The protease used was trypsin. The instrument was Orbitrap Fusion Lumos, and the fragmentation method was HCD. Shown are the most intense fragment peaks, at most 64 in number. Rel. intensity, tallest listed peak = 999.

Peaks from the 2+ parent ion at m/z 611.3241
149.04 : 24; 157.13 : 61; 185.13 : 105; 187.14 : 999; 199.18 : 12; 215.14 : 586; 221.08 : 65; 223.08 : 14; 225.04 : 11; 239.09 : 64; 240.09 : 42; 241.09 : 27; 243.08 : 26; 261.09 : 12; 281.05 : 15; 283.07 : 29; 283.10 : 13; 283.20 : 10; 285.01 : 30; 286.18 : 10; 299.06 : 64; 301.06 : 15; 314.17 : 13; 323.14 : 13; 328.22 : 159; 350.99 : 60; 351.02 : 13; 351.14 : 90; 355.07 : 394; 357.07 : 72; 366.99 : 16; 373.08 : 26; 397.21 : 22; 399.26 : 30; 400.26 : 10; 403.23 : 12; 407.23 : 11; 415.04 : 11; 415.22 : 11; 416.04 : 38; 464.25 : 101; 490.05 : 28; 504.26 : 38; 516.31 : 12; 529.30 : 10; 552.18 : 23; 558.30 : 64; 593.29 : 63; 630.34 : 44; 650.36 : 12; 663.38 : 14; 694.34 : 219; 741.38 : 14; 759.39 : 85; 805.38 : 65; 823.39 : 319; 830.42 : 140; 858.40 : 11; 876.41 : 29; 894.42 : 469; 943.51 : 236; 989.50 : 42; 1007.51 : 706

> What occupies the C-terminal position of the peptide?
K, that is, lysine.

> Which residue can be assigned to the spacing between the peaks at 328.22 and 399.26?
Measured gap 71.04 versus residue mass 71.04: a match to alanine (A).

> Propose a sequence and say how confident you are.
- TILAETEGM(ox)LK	very strong, 99%

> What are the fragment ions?
* 157.13 = int. LA-CO
* 185.13 = int. LA
* 187.14 = a2
* 215.14 = b2
* 314.17 = int. LAE
* 328.22 = b3
* 399.26 = b4
* 400.26 = y4-CH4SO
* 407.23 = y3
* 415.22 = int. LAET
* 464.25 = y4
* 504.26 = y9²⁺
* 529.30 = y5-CH4SO
* 593.29 = y5
* 630.34 = y6-CH4SO
* 694.34 = y6
* 759.39 = y7-CH4SO
* 805.38 = y7-H2O
* 823.39 = y7
* 830.42 = y8-CH4SO
* 876.41 = y8-H2O
* 894.42 = y8
* 943.51 = y9-CH4SO
* 989.50 = y9-H2O
* 1007.51 = y9

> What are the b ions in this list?
b2, b3 and b4.